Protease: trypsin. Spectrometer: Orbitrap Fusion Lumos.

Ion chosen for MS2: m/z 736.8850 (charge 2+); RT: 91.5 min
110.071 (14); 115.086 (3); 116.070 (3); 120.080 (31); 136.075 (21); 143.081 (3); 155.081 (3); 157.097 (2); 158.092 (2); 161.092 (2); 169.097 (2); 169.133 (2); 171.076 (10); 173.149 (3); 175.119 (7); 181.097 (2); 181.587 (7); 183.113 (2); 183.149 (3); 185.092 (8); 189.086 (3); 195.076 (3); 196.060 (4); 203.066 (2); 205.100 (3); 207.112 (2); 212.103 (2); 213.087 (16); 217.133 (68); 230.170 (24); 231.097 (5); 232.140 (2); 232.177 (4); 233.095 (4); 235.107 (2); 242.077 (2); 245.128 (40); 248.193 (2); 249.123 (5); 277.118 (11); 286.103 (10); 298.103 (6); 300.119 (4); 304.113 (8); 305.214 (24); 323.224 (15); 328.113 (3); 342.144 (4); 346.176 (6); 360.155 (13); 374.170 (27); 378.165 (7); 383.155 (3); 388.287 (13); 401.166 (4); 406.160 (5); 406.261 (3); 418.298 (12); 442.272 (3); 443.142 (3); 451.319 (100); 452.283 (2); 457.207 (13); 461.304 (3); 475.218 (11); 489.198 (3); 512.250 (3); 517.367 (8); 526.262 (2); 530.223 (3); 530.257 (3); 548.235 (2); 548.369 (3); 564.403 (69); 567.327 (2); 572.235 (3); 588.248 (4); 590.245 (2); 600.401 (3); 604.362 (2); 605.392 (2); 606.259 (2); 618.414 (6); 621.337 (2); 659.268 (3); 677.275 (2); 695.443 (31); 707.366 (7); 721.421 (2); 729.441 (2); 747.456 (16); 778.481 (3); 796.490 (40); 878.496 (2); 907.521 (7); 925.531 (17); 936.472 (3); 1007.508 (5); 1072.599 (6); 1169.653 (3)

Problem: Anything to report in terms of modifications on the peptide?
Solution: Affirmative: a TMTpro tag on K10.

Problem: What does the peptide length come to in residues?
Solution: Number of residues: 10.

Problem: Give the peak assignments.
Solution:
y1+ 451.319
y2+ 564.403
y3+ 695.443
y4+ 796.490
y5+ 925.531
y6+ 1072.599
y7+ 1169.653
b2+ 189.086
b3+ 304.113
b4+ 401.166
b5+ 548.235
b6+ 677.275
y4-H2O+ 778.481
y5-H2O+ 907.521
b2-H2O+ 171.076
b3-H2O+ 286.103
b4-H2O+ 383.155
b5-H2O+ 530.223
b6-H2O+ 659.268
a2+ 161.092
internal-SDP 300.119
internal-TML 346.176
internal-DPF 360.155
internal-PFE 374.170
internal-FET 378.165
internal-PFET 475.218
internal-DPFE 489.198
internal-PFETM 606.259
F immonium 120.080
cleaved tag 305.214

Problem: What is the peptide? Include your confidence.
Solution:
1. TSDPFETMLK[+304.2071], near certain, 99%

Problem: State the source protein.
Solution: Cytochrome P450 20A1 (Cyp20a1, Q8BKE6), residues 96 to 105.

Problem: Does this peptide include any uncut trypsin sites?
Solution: None.

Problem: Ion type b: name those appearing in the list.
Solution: b2, b3, b4, b5 and b6.

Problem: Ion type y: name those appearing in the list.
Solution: y1, y2, y3, y4, y5, y6 and y7.